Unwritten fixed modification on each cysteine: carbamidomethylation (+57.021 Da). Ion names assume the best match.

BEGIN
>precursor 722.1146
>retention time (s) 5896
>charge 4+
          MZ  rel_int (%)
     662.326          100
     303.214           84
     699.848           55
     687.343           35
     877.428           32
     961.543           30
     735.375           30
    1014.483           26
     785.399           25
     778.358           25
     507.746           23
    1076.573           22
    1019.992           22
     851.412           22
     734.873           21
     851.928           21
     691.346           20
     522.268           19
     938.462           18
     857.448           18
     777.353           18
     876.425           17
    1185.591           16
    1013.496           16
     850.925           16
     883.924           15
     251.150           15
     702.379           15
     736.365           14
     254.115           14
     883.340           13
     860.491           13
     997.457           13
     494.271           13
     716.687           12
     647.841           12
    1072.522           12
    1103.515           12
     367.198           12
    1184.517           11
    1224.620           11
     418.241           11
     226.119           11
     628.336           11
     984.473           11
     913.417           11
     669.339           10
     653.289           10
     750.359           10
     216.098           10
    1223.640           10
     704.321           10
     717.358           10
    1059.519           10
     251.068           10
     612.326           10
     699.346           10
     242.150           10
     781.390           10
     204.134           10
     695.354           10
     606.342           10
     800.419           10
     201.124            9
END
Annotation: y2 (303.214) | y3 (418.241) | y10^2 (612.326) | y11^2 (647.841) | y13^2 (734.873) | y13^2 13C (735.375) | y14^2 (785.399) | y15^2 (850.925) | y7 (860.491) | y8 (961.543) | b10 (1072.522) | y9 (1076.573) | y10 (1223.640)
Top hit: LKDLNSQADSLMTSSAFDTSQVKDKR [highly likely, 90%]
Theoretical neutral mass: 2884.4237 Da | Error: +2.0 ppm | Intensity explained: 25% | Bond coverage: 11 of 25 | Source protein: Spectrin alpha chain, non-erythrocytic 1 (SPTAN1, Q13813) | Residues: 1714-1739 | Protein's organism: Homo sapiens | Measured neutral mass: 2884.429 Da

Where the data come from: The material is from Homo sapiens. Conditions of this sample: material: colon mucosa biopsy; clinical group: rheumatoid arthritis, gastrointestinal healthy; method: label-free LC-MS/MS, Q Exactive Plus, positive DDA. The protein sample was treated with trypsin for digestion. Peptides were fragmented with HCD.